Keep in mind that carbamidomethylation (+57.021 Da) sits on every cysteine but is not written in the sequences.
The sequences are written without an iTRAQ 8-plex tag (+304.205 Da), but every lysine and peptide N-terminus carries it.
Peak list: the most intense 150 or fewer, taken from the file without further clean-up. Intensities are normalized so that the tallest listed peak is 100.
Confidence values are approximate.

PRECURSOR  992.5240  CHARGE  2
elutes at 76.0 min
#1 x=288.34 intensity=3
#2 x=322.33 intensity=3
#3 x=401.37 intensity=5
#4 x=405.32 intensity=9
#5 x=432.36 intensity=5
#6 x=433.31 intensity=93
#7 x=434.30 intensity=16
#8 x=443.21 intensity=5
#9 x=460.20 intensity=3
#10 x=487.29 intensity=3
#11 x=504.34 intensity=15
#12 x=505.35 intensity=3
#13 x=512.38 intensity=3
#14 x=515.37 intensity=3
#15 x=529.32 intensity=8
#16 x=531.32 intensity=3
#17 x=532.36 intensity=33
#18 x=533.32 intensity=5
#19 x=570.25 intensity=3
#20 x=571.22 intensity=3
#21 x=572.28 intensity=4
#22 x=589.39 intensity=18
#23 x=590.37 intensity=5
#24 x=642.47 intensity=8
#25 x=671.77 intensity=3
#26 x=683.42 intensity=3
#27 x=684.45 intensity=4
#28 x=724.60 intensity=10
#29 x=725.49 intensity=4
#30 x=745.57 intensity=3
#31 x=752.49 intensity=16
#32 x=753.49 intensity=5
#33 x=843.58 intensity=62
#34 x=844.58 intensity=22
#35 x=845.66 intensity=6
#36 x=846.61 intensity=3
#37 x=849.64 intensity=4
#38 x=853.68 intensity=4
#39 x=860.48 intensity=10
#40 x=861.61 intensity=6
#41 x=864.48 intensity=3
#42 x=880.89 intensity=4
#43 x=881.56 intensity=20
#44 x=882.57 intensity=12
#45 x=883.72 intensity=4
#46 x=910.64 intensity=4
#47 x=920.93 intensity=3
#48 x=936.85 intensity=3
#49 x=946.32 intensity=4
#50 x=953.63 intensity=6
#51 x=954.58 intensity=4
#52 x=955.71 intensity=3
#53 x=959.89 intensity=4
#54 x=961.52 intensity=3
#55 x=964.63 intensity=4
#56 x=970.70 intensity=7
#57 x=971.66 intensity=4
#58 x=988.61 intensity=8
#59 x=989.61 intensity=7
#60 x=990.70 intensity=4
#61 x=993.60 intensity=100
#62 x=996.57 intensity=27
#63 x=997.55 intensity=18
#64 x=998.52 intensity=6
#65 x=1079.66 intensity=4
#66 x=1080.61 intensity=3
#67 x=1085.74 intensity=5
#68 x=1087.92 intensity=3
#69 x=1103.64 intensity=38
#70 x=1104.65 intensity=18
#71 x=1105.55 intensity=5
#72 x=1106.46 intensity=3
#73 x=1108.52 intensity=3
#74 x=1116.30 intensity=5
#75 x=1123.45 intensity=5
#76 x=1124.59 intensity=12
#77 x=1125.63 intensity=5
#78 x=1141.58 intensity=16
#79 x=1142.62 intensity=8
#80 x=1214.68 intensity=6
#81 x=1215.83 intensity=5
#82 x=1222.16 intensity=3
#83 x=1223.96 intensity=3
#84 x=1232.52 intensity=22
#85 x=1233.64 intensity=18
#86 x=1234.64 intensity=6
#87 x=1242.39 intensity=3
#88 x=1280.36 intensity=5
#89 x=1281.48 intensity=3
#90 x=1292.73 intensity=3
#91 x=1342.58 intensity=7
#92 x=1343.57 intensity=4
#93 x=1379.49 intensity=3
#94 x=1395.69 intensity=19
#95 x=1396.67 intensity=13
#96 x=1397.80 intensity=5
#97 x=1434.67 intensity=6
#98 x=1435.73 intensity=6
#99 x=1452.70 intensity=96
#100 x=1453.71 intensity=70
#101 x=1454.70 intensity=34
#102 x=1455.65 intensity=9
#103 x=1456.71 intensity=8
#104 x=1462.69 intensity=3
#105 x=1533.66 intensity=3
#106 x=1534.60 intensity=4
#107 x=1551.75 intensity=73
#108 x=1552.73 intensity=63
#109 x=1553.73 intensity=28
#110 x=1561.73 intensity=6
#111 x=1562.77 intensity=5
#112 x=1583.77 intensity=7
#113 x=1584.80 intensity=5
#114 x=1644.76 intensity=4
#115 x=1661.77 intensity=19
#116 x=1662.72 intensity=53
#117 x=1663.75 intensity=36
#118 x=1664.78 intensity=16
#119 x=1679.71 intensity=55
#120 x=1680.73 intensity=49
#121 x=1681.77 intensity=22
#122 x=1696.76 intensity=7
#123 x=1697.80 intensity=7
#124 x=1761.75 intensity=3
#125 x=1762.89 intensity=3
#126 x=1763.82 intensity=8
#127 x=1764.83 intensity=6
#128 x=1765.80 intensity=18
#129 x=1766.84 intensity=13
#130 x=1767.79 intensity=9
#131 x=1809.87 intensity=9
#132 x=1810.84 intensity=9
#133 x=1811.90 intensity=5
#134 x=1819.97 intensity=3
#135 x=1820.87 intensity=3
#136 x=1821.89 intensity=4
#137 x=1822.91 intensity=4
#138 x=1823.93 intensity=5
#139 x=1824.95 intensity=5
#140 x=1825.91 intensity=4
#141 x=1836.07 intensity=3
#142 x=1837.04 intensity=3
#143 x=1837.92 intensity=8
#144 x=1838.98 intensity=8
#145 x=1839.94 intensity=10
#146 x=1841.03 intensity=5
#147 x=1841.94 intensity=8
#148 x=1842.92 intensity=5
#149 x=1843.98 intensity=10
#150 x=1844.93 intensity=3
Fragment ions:
y2: 288.34
y3: 401.37
a1: 405.32
b1: 433.31
b1 M+1: 434.30
a2: 504.34
y4-NH3: 512.38
b2-NH3: 515.37
y4: 529.32
b2: 532.36
b2 M+1: 533.32
b3-NH3: 572.28
b3: 589.39
b3 M+1: 590.37
y5: 642.47
b4: 752.49
b4 M+1: 753.49
y6: 860.48
y6 M+1: 861.61
b5-NH3: 864.48
b5: 881.56
b5 M+1: 882.57
y7: 988.61
b6: 996.57
b6 M+1: 997.55
y8: 1103.64
y8 M+1: 1104.65
b7: 1124.59
b7 M+1: 1125.63
y9-H2O: 1214.68
y9-H2O M+1: 1215.83
y9: 1232.52
y9 M+1: 1233.64
b8: 1342.58
b8 M+1: 1343.57
y10: 1395.69
y10 M+1: 1396.67
y11-H2O: 1434.67
y11: 1452.70
y11 M+1: 1453.71
y12: 1551.75
y12 M+1: 1552.73
b10: 1583.77
b10 M+1: 1584.80
b12: 1809.87
b12 M+1: 1810.84
What it could be:
1. QVGYEDQW(+31.99)LQLLR | strong, 90%
Monoisotopic mass: 1983.0368 Da
Precursor error: -1.7 ppm
Cleavages seen: 12 of 12
Source protein: Multifunctional procollagen lysine hydroxylase and glycosyltransferase LH3 (Plod3, Q5U367)
Protein positions: 619-631
Observed mass: 1983.033 Da
Residues the ladder does not order: none

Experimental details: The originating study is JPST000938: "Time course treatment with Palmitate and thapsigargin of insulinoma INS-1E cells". Derived from Rattus rattus. Experimental condition: material: INS-1E insulinoma cells; strain: INS-1E. Digest: trypsin. Recorded with CID fragmentation (instrument: LTQ Orbitrap Velos). Fragments were measured at unit resolution, so match them within 0.5 m/z.